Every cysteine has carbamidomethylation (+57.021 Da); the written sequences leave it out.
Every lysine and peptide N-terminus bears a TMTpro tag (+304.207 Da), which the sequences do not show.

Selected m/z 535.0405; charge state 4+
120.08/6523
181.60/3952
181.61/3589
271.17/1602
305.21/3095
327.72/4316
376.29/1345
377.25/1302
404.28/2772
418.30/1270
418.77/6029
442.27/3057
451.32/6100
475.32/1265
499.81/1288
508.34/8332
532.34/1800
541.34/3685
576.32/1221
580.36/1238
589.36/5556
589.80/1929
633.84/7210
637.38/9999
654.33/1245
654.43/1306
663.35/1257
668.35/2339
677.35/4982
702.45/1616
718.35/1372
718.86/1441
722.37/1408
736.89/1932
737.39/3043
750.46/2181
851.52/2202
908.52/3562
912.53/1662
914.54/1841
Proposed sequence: VQGLEQAVDSFEGK, carrying a sodium ion in place of a proton (+21.982 Da) at an undetermined site
How sure: highly likely, 90%
Observed mass: 2136.133 Da
Fragment matches:
mz,ion
120.08,F immonium
305.21,intact tag
376.29,a1
404.28,b1
451.32,y1
508.34,y2
532.34,b2
589.36,b3
589.80,y8++
637.38,y3
702.45,b4
718.35,y10++
718.86,y10++ M+1

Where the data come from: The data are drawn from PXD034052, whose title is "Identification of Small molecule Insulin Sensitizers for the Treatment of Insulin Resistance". The sample analysed here came from Mus musculus. The peptides come from proteins digested with trypsin. The fragmentation method was HCD, and the measurements were made on Orbitrap Eclipse.